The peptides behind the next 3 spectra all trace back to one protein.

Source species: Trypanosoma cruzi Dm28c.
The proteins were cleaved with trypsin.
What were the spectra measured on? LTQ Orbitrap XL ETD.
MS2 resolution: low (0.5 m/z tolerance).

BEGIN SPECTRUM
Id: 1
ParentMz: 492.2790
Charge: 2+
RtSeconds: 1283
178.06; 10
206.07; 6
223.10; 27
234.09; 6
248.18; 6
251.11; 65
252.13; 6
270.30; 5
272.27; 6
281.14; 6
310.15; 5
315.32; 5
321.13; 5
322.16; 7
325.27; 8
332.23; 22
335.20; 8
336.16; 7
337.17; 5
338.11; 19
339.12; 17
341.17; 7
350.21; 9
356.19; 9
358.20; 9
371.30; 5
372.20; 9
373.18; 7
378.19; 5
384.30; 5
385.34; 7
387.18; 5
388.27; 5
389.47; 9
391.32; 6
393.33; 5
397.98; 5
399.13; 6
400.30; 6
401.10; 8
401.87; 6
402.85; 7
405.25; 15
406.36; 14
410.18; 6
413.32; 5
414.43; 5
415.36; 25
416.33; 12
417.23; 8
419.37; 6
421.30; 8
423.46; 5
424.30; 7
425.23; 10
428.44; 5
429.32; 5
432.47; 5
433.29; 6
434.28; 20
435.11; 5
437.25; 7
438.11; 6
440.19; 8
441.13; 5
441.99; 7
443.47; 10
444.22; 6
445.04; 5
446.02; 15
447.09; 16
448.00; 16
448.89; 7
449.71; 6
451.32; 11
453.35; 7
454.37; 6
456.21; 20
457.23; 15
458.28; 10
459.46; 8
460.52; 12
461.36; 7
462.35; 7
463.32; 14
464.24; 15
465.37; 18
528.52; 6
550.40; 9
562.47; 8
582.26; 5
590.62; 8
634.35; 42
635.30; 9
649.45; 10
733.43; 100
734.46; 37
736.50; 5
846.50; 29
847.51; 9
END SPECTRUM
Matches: {"HLVAEVSTK": "firm, 99%"}
Ions assigned: 223.10 (a2); 248.18 (y2); 251.11 (b2); 322.16 (a3); 332.23 (b3-18); 335.20 (y3); 350.21 (b3); 421.30 (b4); 434.28 (y4); 435.11 (y4 13C); 550.40 (b5); 634.35 (y6); 635.30 (y6 13C); 649.45 (b6); 733.43 (y7); 734.46 (y7 13C); 736.50 (b7); 846.50 (y8); 847.51 (y8 13C)

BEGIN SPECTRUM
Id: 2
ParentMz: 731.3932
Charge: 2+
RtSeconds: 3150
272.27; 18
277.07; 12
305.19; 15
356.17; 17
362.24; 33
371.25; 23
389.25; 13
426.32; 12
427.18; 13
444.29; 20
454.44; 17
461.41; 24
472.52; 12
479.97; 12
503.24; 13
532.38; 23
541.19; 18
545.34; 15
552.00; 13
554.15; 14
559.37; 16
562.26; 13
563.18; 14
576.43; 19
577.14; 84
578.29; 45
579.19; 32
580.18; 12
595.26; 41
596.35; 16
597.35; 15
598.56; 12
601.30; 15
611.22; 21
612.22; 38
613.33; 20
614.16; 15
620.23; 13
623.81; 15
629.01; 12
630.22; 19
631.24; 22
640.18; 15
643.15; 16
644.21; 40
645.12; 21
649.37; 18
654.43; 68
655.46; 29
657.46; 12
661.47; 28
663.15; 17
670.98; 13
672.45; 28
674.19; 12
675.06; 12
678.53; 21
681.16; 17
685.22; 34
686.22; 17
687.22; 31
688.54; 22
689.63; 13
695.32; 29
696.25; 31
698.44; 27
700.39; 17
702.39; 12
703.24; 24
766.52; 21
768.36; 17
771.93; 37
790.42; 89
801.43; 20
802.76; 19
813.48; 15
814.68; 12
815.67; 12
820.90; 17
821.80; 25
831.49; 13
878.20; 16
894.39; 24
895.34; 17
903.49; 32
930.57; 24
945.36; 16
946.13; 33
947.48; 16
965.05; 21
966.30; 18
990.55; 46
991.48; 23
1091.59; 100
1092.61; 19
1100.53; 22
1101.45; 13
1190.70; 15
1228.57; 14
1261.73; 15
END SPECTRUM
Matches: {"SLAVTSIEEAVGASK": "firm, 99%"}
Ions assigned: 272.27 (b3); 305.19 (y3); 362.24 (y4); 371.25 (b4); 444.29 (a5 or y5-17); 461.41 (y5); 532.38 (y6); 559.37 (b6); 654.43 (b7-18); 655.46 (b7-18 13C); 661.47 (y7); 672.45 (b7); 790.42 (y8); 801.43 (b8); 903.49 (y9); 930.57 (b9); 990.55 (y10); 991.48 (y10 13C); 1091.59 (y11); 1092.61 (y11 13C); 1100.53 (b11); 1101.45 (b11 13C); 1190.70 (y12); 1261.73 (y13)

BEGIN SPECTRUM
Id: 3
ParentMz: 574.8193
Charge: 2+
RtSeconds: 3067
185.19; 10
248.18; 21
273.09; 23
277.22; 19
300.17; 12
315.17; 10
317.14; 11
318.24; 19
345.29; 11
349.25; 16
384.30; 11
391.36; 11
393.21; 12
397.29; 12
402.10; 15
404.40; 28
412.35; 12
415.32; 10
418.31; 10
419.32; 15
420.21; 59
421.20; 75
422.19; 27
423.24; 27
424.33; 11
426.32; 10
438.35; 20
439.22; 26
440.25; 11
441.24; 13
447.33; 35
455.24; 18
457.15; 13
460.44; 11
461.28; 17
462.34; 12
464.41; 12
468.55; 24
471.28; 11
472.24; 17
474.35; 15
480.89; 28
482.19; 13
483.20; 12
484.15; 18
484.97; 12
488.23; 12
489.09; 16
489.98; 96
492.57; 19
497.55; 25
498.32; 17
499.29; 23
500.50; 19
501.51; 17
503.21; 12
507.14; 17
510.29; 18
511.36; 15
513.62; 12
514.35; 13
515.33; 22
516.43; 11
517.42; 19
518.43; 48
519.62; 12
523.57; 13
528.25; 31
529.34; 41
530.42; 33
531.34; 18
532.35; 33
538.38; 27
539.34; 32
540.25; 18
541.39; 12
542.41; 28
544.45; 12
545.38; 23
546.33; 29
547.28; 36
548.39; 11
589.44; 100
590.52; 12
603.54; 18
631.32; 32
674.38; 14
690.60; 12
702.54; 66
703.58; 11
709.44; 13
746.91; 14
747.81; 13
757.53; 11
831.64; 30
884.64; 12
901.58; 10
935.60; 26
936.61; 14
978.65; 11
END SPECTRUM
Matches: {"GLFEIANGVTK": "firm, 99%"}
Ions assigned: 248.18 (y2); 318.24 (b3); 404.40 (y4); 419.32 (a4); 447.33 (b4); 489.98 (y9^2+); 518.43 (y5); 519.62 (y5 13C); 542.41 (b5-18); 589.44 (y6); 590.52 (y6 13C); 631.32 (b6); 702.54 (y7); 703.58 (y7 13C); 831.64 (y8); 901.58 (b9); 978.65 (y9)

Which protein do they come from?
carbamoyl-phosphate synthase (ammonia) (TCDM_06187, V5DDF4).

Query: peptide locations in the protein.
HLVAEVSTK (162-170), SLAVTSIEEAVGASK (512-526), GLFEIANGVTK (694-704).

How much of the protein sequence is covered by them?
35 of 917 residues (4%).